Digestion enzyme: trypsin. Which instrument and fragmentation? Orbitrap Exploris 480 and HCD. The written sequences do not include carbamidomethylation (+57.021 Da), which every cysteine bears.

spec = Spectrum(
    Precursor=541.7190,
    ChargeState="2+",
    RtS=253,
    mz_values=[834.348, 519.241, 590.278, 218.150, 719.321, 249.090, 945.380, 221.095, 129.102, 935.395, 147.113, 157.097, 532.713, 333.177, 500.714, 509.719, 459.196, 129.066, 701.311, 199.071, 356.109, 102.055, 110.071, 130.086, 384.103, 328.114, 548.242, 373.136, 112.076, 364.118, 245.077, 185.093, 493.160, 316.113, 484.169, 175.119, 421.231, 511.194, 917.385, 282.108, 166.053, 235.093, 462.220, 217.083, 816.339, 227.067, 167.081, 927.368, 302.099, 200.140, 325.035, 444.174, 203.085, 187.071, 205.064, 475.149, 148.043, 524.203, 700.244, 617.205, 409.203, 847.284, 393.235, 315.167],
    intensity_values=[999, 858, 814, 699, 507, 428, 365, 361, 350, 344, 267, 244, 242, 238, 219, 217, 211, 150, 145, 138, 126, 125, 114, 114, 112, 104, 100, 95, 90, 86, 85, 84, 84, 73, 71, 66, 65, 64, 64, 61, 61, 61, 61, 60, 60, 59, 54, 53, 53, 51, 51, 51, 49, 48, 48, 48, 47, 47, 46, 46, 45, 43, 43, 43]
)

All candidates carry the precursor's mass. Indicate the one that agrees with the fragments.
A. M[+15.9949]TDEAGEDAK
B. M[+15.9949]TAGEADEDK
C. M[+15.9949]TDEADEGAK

Chosen: A (M[+15.9949]TDEAGEDAK).

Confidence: 0.99
Annotation:
| m/z | ion |
|---|---|
| 147.113 | y(1) |
| 218.150 | y(2) |
| 333.177 | y(3) |
| 462.220 | y(4) |
| 519.241 | y(5) |
| 590.278 | y(6) |
| 719.321 | y(7) |
| 834.348 | y(8) |
| 935.395 | y(9) |
| 249.090 | b(2) |
| 364.118 | b(3) |
| 493.160 | b(4) |
| 129.102 | y(1)-H2O |
| 130.086 | y(1)-NH3 |
| 200.140 | y(2)-H2O |
| 315.167 | y(3)-H2O |
| 701.311 | y(7)-H2O |
| 816.339 | y(8)-H2O |
| 917.385 | y(9)-H2O |
| 459.196 | y(9)-H2O++ |
| 185.093 | b(2)-CH4SO |
| 475.149 | b(4)-H2O |
| 847.284 | b(8)-H2O |
| 221.095 | a(2) |
| 509.719 | precursor-CH4SO++ |
| 532.713 | precursor-H2O++ |
| 129.066 | int AG |
| 187.071 | int GE |
| 199.071 | int TD-H2O |
| 217.083 | int TD |
| 227.067 | int DE-H2O |
| 245.077 | int DE |
| 302.099 | int GED |
| 316.113 | int DEA |
| 373.136 | int DEAG |
| 102.055 | immonium E |